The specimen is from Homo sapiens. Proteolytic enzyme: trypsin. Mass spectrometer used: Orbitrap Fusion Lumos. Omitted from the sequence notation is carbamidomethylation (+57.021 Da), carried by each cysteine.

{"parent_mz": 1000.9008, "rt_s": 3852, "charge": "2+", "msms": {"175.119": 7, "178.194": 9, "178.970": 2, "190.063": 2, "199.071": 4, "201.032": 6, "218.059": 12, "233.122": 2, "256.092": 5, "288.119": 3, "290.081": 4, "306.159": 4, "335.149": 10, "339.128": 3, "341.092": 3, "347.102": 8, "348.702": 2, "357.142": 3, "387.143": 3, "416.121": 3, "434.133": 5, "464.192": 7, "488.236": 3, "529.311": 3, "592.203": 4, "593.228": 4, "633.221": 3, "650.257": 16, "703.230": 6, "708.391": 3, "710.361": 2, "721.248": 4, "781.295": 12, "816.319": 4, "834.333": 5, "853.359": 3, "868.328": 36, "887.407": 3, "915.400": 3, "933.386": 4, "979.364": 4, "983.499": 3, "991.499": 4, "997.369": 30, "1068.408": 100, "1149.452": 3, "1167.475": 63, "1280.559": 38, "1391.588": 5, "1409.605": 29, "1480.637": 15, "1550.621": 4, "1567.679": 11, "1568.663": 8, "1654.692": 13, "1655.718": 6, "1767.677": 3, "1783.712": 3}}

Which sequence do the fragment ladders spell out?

Since the precursor at m/z 1000.9008 has charge 2+, its neutral mass is 1999.787 Da.

For the y series, read from the C-terminus and start from water plus a proton (19.018):
y1 175.119: +156.101 = R
y2 335.149: +160.030 = C(+57.02)
y3 464.192: +129.043 = E
y4 593.228: +129.036 = E
y5 650.257: +57.029 = G
y6 781.295: +131.038 = M
y7 868.328: +87.033 = S
y8 997.369: +129.041 = E
y9 1068.408: +71.039 = A
y10 1167.475: +99.067 = V
y11 1280.559: +113.084 = L/I
y12 1409.605: +129.046 = E
y13 1480.637: +71.032 = A
y14 1567.679: +87.042 = S
y15 1654.692: +87.013 = S
Last y ion to MH+: 346.10 = a mass that would fit C(+57.02) + W

Reading the b ions from the N-terminus, with a proton (1.007) as the start:
b2 218.059: +217.052 = a mass that would fit C(+57.02) + G
b3 347.102: +129.043 = E
b4 434.133: +87.031 = S
b6 592.203: +158.070 = a mass that would fit A + S, or G + T
b7 721.248: +129.045 = E
b8 834.333: +113.085 = L/I

Together the steps give [217.052]ESSAELVAESMGEECR, with each open stretch written as its mass. Any L could be I.

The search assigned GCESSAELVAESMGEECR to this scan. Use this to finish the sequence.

217.052 = GC[+57.0215] (calculated 217.052)
Total: 1999.792 Da calculated, 1999.787 Da from the precursor.

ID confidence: secure
Labelled peaks: y1 (175.119); y2 (335.149); y3 (464.192); y4 (593.228); y5 (650.257); y6 (781.295); y7 (868.328); y8 (997.369); y9 (1068.408); y10 (1167.475); y11 (1280.559); y12 (1409.605); y13 (1480.637); y14 (1567.679); y15 (1654.692); b2 (218.059); b3 (347.102); b4 (434.133); b6 (592.203); b7 (721.248); b8 (834.333); y8-H2O (979.364); y12-H2O (1391.588); b4-H2O (416.121); b7-H2O (703.230); b8-H2O (816.319); a2 (190.063); internal-SAE (288.119); internal-CE (290.081)